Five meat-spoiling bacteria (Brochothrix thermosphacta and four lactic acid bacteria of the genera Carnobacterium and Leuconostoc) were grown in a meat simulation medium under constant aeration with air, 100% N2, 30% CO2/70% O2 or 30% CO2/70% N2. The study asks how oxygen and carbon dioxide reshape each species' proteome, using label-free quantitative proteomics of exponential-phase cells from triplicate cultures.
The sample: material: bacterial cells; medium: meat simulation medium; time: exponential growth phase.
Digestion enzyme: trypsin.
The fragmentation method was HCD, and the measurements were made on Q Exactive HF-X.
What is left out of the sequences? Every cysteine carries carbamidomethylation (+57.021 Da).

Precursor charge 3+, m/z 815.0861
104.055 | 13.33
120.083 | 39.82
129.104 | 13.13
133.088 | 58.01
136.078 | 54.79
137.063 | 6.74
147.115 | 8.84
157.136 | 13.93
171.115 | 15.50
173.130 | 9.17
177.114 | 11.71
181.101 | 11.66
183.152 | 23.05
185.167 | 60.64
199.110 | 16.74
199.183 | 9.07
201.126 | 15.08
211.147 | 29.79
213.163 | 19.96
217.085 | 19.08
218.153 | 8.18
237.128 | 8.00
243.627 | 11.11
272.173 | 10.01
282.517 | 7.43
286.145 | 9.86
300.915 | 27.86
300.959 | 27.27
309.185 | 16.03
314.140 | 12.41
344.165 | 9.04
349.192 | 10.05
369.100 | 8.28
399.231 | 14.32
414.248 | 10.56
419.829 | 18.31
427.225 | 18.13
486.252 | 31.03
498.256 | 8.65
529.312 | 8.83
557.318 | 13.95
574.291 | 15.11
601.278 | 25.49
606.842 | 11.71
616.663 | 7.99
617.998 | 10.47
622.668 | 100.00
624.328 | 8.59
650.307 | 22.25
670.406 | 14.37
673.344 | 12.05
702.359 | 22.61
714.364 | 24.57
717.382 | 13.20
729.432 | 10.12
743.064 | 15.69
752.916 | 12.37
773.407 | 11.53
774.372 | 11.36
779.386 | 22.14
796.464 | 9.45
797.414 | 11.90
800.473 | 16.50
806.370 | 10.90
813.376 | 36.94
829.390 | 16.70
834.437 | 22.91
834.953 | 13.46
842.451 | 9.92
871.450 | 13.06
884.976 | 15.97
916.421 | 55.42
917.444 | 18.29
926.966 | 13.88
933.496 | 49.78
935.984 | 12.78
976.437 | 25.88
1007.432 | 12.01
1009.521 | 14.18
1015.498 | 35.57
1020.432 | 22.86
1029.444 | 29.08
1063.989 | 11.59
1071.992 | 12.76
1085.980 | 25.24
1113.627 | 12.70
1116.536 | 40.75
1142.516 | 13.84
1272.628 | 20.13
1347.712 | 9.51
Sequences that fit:
1) TDPLFQAIGDLGVTVSDLN(+0.98)HSSR	almost certain
Mods: deamidation on N19; Formula: C105H167N29O38; Calculated monoisotopic mass: 2442.2027 Da; Mass error: +13.8 ppm; Explained intensity: 29%; Backbone bonds with an ion: 15 of 22; Organism: Carnobacterium maltaromaticum; Precursor neutral mass: 2442.236 Da
Interpreted peaks: y3+ at 349.192, y4+ at 486.252, y4++ at 243.627, y5+ at 601.278, y6+ at 714.364, y7+ at 829.390, y8+ at 916.421, y9+ at 1015.498, y10+ at 1116.536, y12+ at 1272.628, y15++ at 779.386, y17++ at 871.450, y21+++ at 743.064, b2+ at 217.085, b3+ at 314.140, b4+ at 427.225, b5+ at 574.291, b6+ at 702.359, y18-NH3++ at 926.966, a3+ at 286.145, a4+ at 399.231, internal PLFQA at 557.318, imm F at 120.083